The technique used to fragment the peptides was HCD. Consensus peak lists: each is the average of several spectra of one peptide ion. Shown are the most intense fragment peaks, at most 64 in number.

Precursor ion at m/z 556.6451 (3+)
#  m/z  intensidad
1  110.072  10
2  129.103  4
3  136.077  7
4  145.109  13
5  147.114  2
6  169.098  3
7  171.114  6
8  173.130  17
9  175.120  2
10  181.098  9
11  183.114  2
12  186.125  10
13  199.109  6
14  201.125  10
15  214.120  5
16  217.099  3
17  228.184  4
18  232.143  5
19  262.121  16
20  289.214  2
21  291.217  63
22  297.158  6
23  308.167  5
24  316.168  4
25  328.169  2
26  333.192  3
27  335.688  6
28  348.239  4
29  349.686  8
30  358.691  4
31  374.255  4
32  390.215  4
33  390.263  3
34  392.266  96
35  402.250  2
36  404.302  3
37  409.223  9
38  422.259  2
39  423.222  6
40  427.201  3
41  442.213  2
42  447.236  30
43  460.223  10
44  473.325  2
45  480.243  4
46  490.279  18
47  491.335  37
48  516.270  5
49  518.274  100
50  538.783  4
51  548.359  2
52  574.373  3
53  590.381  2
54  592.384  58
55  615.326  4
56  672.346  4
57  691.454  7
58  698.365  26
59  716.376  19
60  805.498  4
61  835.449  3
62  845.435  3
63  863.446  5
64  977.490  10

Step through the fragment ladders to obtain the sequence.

The 3+ precursor ion, m/z 556.6451, has neutral mass 1666.913 Da.

y ladder (C-terminus first), start = water + proton (19.018):
y1 291.217: +272.199 = K(+144.10)
y2 392.266: +101.049 = T
y3 491.335: +99.069 = V
y4 592.384: +101.049 = T
y5 691.454: +99.070 = V
y6 805.498: +114.044 = N
Taking the last y ion from MH+ leaves 862.42 = a gap of unknown composition

b series (read from the N-terminus; start 1.007, a proton):
b1 232.143: +231.136 = S with the terminal +144.10
b2 333.192: +101.049 = T
b3 390.215: +57.023 = G
b4 447.236: +57.021 = G
b5 518.274: +71.038 = A
b6 615.326: +97.052 = P
b7 716.376: +101.050 = T
b8 863.446: +147.070 = F
b9 977.490: +114.044 = N

The sequence assigned to this spectrum is (+144.10)-STGGAPTFNVTVTK(+144.10), and its computed mass is 1666.913 Da.

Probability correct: 0.99
Annotation:
291.217	y1 +K(+144.10)
392.266	y2 +T
491.335	y3 +V
592.384	y4 +T
691.454	y5 +V
805.498	y6 +N
232.143	b1 +(+144.10)-S
333.192	b2 +T
390.215	b3 +G
447.236	b4 +G
518.274	b5 +A
615.326	b6 +P
716.376	b7 +T
863.446	b8 +F
977.490	b9 +N
374.255	y2-18
473.325	y3-18
574.373	y4-18
698.365	b7-18
845.435	b8-18
490.279	a5
835.449	a8
169.098	int AP
171.114	int PT-28
173.130	int VT-28
181.098	int PT-18
183.114	int VT-18
186.125	int NV-28
199.109	int PT
201.125	int VT
214.120	int NV
262.121	int FN
460.223	int PTFN
145.109	tag ion